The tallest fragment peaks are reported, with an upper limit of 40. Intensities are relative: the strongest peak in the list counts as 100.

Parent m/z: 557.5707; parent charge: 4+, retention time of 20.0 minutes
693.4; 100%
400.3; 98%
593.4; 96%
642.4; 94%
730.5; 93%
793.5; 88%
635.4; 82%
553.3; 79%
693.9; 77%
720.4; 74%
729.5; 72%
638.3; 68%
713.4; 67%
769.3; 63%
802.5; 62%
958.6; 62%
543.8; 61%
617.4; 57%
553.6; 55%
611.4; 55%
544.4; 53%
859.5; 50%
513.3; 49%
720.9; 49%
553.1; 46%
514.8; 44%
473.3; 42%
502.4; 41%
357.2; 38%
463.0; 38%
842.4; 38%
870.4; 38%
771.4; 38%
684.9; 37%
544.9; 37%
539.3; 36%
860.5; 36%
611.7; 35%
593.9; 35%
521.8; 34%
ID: RKDIEEASLVKVELDKKVQ, 0.99
Precursor error: -2.1 ppm
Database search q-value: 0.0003
Protein match: Neurofilament medium polypeptide (NEFM, P07197)
Taxon: Homo sapiens
Peptide ends: one end was not made by the enzyme
Labelled peaks: 693.4 -> y12^2+, 400.3 -> b3, 593.4 -> y10^2+, 642.4 -> b5, 730.5 -> y6, 793.5 -> y14^2+, 635.4 -> b11^2+, 553.3 -> parent-18^4+, 958.6 -> y8, 543.8 -> y9^2+, 617.4 -> y5, 859.5 -> y7, 513.3 -> b4, 502.4 -> y4, 842.4 -> b7, 771.4 -> b6, 684.9 -> b12^2+, 521.8 -> b9^2+

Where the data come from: Sampled organism(s): Homo sapiens. Experimental condition: material: neural retina; clinical group: healthy (no visual impairment). The protein sample was treated with chymotrypsin for digestion. Recorded on timsTOF Pro 2. Fragments were measured at unit resolution, so match them within 0.5 m/z.